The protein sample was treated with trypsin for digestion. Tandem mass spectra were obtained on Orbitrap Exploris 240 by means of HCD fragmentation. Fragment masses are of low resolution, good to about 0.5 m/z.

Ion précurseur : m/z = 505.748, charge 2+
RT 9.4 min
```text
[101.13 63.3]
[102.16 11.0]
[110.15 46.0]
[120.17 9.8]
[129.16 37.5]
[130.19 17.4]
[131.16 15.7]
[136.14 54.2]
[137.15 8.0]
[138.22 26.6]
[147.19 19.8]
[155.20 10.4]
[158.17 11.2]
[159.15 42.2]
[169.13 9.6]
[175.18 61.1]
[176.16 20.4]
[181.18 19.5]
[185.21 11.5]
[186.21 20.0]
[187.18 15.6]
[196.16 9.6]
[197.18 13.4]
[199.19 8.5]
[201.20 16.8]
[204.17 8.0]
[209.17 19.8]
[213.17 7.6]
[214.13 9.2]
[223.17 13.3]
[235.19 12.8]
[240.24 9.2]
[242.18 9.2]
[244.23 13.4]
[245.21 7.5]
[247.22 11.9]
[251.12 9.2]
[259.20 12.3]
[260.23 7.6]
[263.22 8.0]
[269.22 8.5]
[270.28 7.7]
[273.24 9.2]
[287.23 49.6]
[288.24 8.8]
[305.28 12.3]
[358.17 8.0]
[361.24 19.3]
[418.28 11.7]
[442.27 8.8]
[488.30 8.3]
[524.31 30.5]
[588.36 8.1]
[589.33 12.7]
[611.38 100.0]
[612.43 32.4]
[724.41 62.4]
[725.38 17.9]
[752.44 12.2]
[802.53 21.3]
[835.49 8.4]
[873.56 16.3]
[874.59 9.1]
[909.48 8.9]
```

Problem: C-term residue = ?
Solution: Arginine (R)

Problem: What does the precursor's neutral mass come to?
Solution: 1009.481 Da, obtained as 2 × (m/z − 1.00728).

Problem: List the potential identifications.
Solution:
  TGQISYADR	confident

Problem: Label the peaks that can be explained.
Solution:
y5: 611.38
y6: 724.41
y1: 175.18
immonium Y: 136.14
b3: 287.23
b2: 159.15
y5 13C: 612.43
y4: 524.31
y3: 361.24
y6 13C: 725.38
a3: 259.20
y1-NH3: 158.17
y8: 909.48
b3-H2O: 269.22
y7-NH3: 835.49

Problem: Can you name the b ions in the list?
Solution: b2 and b3.